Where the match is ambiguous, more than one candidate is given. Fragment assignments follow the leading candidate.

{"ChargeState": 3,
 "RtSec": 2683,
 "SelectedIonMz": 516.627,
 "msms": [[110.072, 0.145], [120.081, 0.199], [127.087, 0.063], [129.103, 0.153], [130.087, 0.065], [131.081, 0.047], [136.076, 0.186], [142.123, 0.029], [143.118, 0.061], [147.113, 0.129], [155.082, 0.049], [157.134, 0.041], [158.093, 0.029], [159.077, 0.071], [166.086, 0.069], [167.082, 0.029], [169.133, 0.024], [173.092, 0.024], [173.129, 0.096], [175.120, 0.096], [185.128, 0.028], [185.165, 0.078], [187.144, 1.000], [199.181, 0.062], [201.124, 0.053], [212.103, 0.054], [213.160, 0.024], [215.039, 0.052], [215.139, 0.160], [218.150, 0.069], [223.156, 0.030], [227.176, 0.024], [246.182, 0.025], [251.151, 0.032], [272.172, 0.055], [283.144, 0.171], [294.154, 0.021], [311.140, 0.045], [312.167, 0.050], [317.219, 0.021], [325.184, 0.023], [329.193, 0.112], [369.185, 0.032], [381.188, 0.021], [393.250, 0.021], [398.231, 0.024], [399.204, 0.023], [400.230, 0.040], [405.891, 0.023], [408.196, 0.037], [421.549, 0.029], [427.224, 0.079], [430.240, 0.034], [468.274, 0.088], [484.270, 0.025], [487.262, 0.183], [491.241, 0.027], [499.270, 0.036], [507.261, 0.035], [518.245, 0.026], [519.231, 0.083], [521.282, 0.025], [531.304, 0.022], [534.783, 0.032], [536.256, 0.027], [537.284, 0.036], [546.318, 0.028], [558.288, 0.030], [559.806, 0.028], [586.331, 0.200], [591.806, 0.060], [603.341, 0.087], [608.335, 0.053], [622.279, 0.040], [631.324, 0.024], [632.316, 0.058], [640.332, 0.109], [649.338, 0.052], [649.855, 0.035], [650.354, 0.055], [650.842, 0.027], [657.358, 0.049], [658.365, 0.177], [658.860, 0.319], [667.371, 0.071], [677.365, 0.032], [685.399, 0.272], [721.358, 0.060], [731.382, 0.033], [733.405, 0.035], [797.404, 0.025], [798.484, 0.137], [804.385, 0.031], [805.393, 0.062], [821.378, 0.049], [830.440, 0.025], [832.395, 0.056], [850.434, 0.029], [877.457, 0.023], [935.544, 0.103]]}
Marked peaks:
m/z 175.120: y1+
m/z 329.193: y3+
m/z 430.240: y4+
m/z 487.262: y5+
m/z 586.331: y6+
m/z 685.399: y7+
m/z 798.484: y8+
m/z 935.544: y9+
m/z 468.274: y9++
m/z 546.318: y11++
m/z 603.341: y12++
m/z 667.371: y13++
m/z 215.139: b2+
m/z 531.304: b10++
m/z 158.093: y1-NH3+
m/z 312.167: y3-NH3+
m/z 658.365: y13-H2O++
m/z 325.184: b3-H2O+
m/z 650.354: b13-NH3++
m/z 187.144: a2+
m/z 127.087: internal-PG-CO
m/z 131.081: internal-GT-CO
m/z 155.082: internal-PG
m/z 159.077: internal-GT
m/z 185.165: internal-IV-CO
m/z 213.160: internal-IV
m/z 223.156: internal-HI-CO
m/z 251.151: internal-HI
m/z 294.154: internal-GVH
m/z 408.196: internal-NGVH
m/z 110.072: Imm-H
Likeliest peptide: TLQNGVHIVVGTPGR
Estimated confidence: very high, 99%
Alternative assignments: nothing close
Formula: C67H114N22O20
Bonds covered: 11 of 14
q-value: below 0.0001
Protein: RNA helicase (EIF4A, D7FQL1)

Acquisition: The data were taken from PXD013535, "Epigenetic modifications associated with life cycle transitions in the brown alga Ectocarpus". Material from Ectocarpus siliculosus was analysed. Recorded for this sample: strain: Ec32; material: histones from isolated nuclei; extract: acid-extracted histones, SDS-PAGE gel band, protease digest. Digestion: trypsin. Acquired on Q Exactive HF-X with HCD.